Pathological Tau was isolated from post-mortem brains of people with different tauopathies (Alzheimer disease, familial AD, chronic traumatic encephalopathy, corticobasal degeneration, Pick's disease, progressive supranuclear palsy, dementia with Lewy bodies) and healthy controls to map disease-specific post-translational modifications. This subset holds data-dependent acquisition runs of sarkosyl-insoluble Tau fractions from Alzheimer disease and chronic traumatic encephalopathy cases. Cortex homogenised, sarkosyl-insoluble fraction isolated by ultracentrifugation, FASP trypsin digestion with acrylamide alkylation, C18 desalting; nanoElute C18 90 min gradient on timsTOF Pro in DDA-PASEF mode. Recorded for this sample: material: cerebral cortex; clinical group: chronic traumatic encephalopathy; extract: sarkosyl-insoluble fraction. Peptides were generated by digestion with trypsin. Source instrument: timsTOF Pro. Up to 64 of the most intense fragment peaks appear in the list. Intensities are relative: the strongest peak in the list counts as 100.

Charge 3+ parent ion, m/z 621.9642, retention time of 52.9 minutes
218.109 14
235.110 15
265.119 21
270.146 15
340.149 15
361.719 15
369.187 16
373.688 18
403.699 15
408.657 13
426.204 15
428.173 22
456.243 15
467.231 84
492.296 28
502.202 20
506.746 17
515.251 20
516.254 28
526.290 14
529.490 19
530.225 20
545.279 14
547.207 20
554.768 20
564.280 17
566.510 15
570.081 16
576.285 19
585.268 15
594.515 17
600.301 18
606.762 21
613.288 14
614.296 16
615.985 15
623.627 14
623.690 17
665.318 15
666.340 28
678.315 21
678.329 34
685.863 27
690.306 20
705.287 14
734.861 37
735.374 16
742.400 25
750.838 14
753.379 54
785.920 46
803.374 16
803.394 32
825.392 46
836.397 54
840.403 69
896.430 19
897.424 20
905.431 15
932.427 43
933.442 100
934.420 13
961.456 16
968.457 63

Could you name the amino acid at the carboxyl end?
R, that is, arginine.

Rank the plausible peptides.
LHPTDNFAQSSC[+71.0371]FGLR [confident]

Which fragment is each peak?
492.30 y(4), 564.28 b(5), 585.27 y(10)-NH3++, 666.34 y(5), 678.32 b(6), 735.37 y(6)-H2O, 753.38 y(6), 825.39 b(7), 836.40 b(15)-H2O++, 840.40 y(7), 896.43 b(8), 968.46 y(8)

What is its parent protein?
Phenazine biosynthesis-like domain-containing protein (PBLD, P30039), residues 53 to 68.

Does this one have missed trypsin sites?
No missed cleavages.

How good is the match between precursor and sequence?
Error -1.4 ppm vs. calculated m/z 621.9651.